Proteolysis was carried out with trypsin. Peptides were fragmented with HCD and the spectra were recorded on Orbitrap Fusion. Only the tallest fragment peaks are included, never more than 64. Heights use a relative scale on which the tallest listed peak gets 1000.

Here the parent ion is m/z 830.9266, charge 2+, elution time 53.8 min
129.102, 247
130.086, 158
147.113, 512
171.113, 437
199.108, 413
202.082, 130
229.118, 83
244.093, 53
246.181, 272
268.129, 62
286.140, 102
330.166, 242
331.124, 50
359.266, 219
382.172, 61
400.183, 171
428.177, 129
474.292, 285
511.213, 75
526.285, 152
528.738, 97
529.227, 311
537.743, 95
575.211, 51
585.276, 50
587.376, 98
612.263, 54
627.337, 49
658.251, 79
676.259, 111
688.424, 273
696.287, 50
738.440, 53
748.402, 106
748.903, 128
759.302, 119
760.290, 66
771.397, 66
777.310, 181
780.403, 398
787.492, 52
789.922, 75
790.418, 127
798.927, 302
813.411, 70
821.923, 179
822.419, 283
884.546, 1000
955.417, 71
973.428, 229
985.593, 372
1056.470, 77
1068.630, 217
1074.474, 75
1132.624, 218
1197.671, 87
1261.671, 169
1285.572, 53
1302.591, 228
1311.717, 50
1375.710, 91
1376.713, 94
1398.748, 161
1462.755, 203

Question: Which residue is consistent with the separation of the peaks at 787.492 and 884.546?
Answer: The two peaks differ by 97.054; this matches proline (P), residue mass 97.053.

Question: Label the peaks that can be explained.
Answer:
| m/z | ion |
|---|---|
| 147.11 | y1 |
| 246.18 | y2 |
| 359.27 | y3 |
| 474.29 | y4 |
| 587.38 | y5 |
| 688.42 | y6 |
| 787.49 | y7 |
| 884.55 | y8 |
| 985.59 | y9 |
| 1132.62 | y10 |
| 1261.67 | y11 |
| 1375.71 | y12 |
| 1462.76 | y13 |
| 780.40 | y14++ |
| 199.11 | b2 |
| 286.14 | b3 |
| 400.18 | b4 |
| 529.23 | b5 |
| 676.26 | b6 |
| 777.31 | b7 |
| 973.43 | b9 |
| 1074.47 | b10 |
| 1302.59 | b12 |
| 129.10 | y1-H2O |
| 130.09 | y1-NH3 |
| 1068.63 | y10-CH4SO |
| 1197.67 | y11-CH4SO |
| 1311.72 | y12-CH4SO |
| 1398.75 | y13-CH4SO |
| 748.40 | y14-CH4SO++ |
| 771.40 | y14-H2O++ |
| 268.13 | b3-H2O |
| 382.17 | b4-H2O |
| 511.21 | b5-H2O |
| 612.26 | b6-CH4SO |
| 658.25 | b6-H2O |
| 759.30 | b7-H2O |
| 955.42 | b9-H2O |
| 1056.47 | b10-H2O |
| 1285.57 | b12-NH3 |
| 171.11 | a2 |
| 798.93 | parent-CH4SO++ |
| 821.92 | parent-H2O++ |
| 822.42 | parent-NH3++ |
| 202.08 | internal SN |
| 229.12 | internal ID |
| 244.09 | internal NE |
| 330.17 | internal TID |
| 331.12 | internal SNE |
| 428.18 | internal PSNE |
| 526.29 | internal PVTID |
| 575.21 | internal PSNEM(+15.99) |
| 748.90 | y14-CH4SO++ 13C |
| 1376.71 | y12 13C |

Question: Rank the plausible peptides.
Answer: TPSNEM(+15.99)TPVTIDLVK
Assignment confidence: 0.99
Close rivals: -

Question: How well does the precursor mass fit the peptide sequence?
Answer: The computed m/z is 830.9267; the error is therefore -0.2 ppm.

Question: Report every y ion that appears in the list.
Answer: y1, y2, y3, y4, y5, y6, y7, y8, y9, y10, y11, y12, y13 and y14.

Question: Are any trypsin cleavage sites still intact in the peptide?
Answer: The peptide contains none.

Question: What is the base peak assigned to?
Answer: The ion at m/z 884.546 is y8, corresponding to the last 8 residues (PVTIDLVK), charge 1+.